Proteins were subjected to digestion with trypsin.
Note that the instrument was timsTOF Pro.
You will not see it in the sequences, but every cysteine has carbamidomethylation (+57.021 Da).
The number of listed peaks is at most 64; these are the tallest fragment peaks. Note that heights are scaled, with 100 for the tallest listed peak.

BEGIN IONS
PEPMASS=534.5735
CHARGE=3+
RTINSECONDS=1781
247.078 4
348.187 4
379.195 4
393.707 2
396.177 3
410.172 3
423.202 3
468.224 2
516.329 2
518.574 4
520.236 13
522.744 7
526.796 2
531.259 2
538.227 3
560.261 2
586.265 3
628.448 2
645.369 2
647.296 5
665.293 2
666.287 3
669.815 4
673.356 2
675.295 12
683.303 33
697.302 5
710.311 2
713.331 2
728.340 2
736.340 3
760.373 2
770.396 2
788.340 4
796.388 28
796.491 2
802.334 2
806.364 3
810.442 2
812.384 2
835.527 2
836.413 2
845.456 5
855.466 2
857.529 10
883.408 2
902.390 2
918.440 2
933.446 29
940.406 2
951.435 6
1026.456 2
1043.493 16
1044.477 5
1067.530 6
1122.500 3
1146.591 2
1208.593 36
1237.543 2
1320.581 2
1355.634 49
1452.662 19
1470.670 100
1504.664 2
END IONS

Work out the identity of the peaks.
247.078	b2
348.187	y3
410.172	int DFF
423.202	int FFQ
520.236	y5
522.744	y9-NH3++
531.259	y9++
560.261	int FFQH
665.293	y6-H2O
669.815	y11-NH3++
683.303	y6
796.388	y7
902.390	b7-NH3
933.446	y8
1043.493	y9-H2O
1044.477	y9-NH3
1208.593	y10
1355.634	y11
1452.662	y12-H2O
1470.670	y12

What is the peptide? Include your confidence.
- MDFFQHLYGDNSK [99%]

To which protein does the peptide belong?
thioredoxin-dependent peroxiredoxin (AM587_10016861, A0A0W8D1M7), residues 259 to 271; number of other genes with the same peptide: 2.